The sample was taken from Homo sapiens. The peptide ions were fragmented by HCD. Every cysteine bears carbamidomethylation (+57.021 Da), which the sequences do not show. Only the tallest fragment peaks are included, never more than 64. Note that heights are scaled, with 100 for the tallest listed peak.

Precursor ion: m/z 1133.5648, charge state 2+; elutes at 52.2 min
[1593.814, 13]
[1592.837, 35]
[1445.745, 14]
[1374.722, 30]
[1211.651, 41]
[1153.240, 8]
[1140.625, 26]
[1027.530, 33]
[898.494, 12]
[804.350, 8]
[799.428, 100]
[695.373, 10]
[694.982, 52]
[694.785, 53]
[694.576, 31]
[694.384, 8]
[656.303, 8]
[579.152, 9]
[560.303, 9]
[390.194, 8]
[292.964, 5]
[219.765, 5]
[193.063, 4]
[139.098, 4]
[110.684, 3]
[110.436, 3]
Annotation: 390.19 = y4; 560.30 = y6; 799.43 = y9; 898.49 = y10; 1027.53 = y11; 1140.63 = y12; 1211.65 = y13; 1374.72 = y14; 1445.75 = y15; 1592.84 = y16; 656.30 = b8-H2O; 804.35 = b9-NH3
First choice: AGTNSGSVFAYALEVPAAAVGGEK
Conf.: 90%
Modified residues: none
Chemical formula: C100H156N26O34
Theoretical neutral mass: 2265.1277 Da
Error: -5.6 ppm
Backbone bonds with an ion: 10 of 23
Protein: Lethal(2) giant larvae protein homolog 1 (LLGL1, Q15334)
Protein's organism: Homo sapiens
Neutral mass: 2265.115 Da